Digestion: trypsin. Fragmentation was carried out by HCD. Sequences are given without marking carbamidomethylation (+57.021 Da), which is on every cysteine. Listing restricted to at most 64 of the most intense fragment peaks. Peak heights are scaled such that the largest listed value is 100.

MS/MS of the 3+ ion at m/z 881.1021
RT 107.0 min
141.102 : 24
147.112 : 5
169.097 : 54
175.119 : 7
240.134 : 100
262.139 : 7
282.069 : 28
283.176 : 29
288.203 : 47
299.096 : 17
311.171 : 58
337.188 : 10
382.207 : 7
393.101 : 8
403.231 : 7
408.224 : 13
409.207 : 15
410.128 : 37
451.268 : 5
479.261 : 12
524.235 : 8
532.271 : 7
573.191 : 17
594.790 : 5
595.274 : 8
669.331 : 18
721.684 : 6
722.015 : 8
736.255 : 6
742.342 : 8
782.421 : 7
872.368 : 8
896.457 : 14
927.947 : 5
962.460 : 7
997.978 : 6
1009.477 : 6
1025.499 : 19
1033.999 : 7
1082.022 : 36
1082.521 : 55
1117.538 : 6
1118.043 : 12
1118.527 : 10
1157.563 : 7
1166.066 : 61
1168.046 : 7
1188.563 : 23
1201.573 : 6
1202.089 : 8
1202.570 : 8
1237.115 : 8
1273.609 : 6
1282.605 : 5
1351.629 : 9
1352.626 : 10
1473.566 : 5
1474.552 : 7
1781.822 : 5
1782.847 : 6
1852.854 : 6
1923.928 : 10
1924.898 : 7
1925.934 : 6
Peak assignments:
147.112 y1
262.139 y2
409.207 y3
524.235 y4
595.274 y5
742.342 y6
1781.822 y16
1852.854 y17
1923.928 y18
962.460 y18^2
997.978 y19^2
1082.022 y21^2
1117.538 y22^2
1166.066 y23^2
1201.573 y24^2
1237.115 y25^2
169.097 b2
240.134 b3
311.171 b4
408.224 b5
479.261 b6
1157.563 y23-17^2
141.102 a2
283.176 a4
451.268 a6
337.188 internal APAP
382.207 internal PAAAA
1082.521 y21^2 iso1
1118.043 y22^2 iso1
Potential peptides:
* PAAAPAPAAAATAGDRPAEIEFADFDK (0.99)
Mods: none; Molecular formula: C117H177N31O39; Precursor error: +0.9 ppm; Bond coverage: 15 of 26; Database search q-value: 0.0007; Organism: Bdellovibrio bacteriovorus; Precursor neutral mass: 2640.284 Da